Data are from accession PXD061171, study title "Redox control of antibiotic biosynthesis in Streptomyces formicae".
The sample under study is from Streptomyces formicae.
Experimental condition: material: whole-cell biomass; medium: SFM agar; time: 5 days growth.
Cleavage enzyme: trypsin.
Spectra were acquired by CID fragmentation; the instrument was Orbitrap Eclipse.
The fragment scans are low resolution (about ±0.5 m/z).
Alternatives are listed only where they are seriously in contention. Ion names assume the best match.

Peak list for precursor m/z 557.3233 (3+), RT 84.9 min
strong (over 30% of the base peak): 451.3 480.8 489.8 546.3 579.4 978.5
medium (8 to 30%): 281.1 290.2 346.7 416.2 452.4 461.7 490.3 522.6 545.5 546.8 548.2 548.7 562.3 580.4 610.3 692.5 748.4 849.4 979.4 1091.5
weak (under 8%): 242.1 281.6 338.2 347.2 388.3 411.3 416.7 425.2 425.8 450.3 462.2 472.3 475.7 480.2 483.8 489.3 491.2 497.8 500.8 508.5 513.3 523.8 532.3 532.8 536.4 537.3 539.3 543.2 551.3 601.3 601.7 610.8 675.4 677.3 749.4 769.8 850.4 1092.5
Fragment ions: 451.3 [y1] | 579.4 [y2] | 290.2 [y2(2+)] | 692.5 [y3] | 346.7 [y3(2+)] | 411.3 [y4(2+)] | 461.7 [y5(2+)] | 677.3 [b2] | 748.4 [b3] | 849.4 [b4] | 425.2 [b4(2+)] | 978.5 [b5] | 489.8 [b5(2+)] | 1091.5 [b6] | 546.3 [b6(2+)] | 610.3 [b7(2+)] | 562.3 [y2-17] | 416.2 [b4-18(2+)] | 480.8 [b5-18(2+)] | 537.3 [b6-18(2+)] | 452.4 [y1 iso1] | 580.4 [y2 iso1] | 749.4 [b3 iso1] | 850.4 [b4 iso1] | 979.4 [b5 iso1] | 1092.5 [b6 iso1]
Interpretation: [TMTpro]-WWATELQK[TMTpro]
Conf.: 0.99
Lower-ranked matches: -
Modified residues: a TMTpro tag on the N-terminus and a TMTpro tag on K8
Chemical formula: C67[13C]14H122N14[15N]4O19
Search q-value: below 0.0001
Observed mass: 1668.948 Da
Order not fixed by the main ion series: W1-W2